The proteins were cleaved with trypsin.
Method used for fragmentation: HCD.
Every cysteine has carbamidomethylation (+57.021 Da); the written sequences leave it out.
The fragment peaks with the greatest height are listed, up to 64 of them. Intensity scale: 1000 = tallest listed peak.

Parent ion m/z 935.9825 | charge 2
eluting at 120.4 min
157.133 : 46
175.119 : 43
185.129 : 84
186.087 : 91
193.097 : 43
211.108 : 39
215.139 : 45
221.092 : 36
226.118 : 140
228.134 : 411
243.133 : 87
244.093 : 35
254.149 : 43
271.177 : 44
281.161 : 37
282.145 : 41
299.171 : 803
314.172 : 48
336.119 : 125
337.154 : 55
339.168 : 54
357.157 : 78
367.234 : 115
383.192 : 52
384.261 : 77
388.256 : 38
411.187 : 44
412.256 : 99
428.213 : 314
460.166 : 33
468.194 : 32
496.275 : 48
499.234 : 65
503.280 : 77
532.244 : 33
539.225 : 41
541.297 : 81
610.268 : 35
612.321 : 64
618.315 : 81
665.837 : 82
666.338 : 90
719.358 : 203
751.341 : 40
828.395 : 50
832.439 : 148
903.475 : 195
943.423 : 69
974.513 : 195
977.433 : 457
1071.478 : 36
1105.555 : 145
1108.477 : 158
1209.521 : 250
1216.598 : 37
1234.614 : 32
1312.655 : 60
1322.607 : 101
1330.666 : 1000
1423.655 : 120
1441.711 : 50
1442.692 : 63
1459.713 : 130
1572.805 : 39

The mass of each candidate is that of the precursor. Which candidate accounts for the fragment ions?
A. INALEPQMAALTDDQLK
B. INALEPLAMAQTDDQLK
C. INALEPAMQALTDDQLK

Option A: INALEPQMAALTDDQLK. The b and y ions that match come to 16 for A, 12 for B and 14 for C.

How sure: near certain, 99%
Assigned peaks: 157.133 -> AL-CO internal; 185.129 -> AL internal; 186.087 -> NA internal; 211.108 -> b2-NH3; 215.139 -> LT internal; 226.118 -> PQ internal; 228.134 -> b2; 243.133 -> LE internal; 244.093 -> DQ internal; 271.177 -> a3; 281.161 -> b3-H2O; 282.145 -> b3-NH3; 299.171 -> b3; 314.172 -> ALE internal; 357.157 -> PQM internal; 384.261 -> a4; 388.256 -> y3; 412.256 -> b4; 428.213 -> NALE internal; 460.166 -> TDDQ internal; 499.234 -> PQMAA internal; 503.280 -> y4; 541.297 -> b5; 612.321 -> PQMAAL internal; 618.315 -> y5; 665.837 -> y12²⁺; 666.338 -> y12²⁺+i; 719.358 -> y6; 832.439 -> y7; 903.475 -> y8; 974.513 -> y9; 1105.555 -> y10; 1216.598 -> y11-NH3; 1312.655 -> y12-H2O; 1330.666 -> y12; 1441.711 -> y13-H2O; 1442.692 -> y13-NH3; 1459.713 -> y13; 1572.805 -> y14
Probable co-eluting peptide: GYDITLTMPETMSQER (2+, m/z 936.43): 175.119 -> y1; 221.092 -> b2; 336.119 -> b3; 751.341 -> y6; 977.433 -> y8; 1108.477 -> y9; 1209.521 -> y10; 1322.607 -> y11; 1423.655 -> y12